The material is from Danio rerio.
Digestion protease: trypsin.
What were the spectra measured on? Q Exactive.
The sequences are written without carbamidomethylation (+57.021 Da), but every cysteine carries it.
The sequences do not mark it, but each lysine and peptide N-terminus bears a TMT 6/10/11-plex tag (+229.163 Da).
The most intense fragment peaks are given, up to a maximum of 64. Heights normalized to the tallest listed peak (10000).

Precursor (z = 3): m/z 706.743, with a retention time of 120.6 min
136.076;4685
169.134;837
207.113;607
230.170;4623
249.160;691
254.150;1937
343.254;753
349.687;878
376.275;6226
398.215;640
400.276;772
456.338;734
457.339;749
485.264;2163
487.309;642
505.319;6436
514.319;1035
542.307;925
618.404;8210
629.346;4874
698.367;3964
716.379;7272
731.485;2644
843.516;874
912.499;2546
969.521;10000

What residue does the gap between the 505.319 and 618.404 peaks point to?
Spacing 113.085 -> leucine or isoleucine (L/I), residue mass 113.084.

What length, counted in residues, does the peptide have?
It contains 16 residues.

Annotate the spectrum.
* 969.521 = b8
* 618.404 = y3
* 716.379 = b5
* 505.319 = y2
* 376.275 = y1
* 629.346 = b4
* 136.076 = Y immonium
* 230.170 = tag ion
* 698.367 = b5-18
* 731.485 = y4
* 912.499 = b7
* 254.150 = internal-PVG
* 514.319 = b3
* 400.276 = b2
* 487.309 = y2-18

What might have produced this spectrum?
GLNDSPVGLAAYILEK - near certain, 99%

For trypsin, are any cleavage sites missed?
None were missed.

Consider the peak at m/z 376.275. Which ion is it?
Ion: y1. m/z: 376.275. Corresponds to the last residue (K), charge 1+.

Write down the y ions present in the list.
y1, y2, y3 and y4.

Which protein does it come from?
Epoxide hydrolase (ephx5, A0A8M9QAE5), residues 333 to 348; number of other genes with the same peptide: 1.